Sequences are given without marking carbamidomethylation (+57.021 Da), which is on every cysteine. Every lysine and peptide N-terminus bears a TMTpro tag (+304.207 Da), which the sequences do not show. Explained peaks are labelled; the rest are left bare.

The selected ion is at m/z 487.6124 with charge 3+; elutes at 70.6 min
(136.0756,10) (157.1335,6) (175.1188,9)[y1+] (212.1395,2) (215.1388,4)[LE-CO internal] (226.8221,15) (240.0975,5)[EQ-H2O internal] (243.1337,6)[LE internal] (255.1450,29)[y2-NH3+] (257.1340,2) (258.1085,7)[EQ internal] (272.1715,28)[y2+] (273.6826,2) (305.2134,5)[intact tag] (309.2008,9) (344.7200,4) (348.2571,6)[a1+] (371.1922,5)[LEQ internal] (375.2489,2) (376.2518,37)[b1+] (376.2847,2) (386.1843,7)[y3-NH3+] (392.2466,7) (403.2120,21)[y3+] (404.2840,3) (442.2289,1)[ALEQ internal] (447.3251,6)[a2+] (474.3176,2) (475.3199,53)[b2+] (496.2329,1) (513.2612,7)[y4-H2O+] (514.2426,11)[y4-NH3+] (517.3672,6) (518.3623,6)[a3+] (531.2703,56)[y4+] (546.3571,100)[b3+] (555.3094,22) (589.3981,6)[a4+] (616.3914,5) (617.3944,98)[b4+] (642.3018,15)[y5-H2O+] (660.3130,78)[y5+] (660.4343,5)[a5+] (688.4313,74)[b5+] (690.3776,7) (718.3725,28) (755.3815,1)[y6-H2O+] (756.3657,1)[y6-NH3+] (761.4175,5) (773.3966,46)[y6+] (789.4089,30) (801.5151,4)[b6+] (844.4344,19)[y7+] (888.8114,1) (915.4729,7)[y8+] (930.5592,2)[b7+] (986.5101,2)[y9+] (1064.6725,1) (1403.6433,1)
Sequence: AVAAALEQMPR 0.99
Mods: only the fixed ones; Theoretical neutral mass: 1459.8142 Da; Matched intensity: 82%; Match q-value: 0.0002; Measured neutral mass: 1459.815 Da; Order taken from the database: none

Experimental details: Peptides were generated by digestion with trypsin. Spectra were acquired on Orbitrap Fusion Lumos.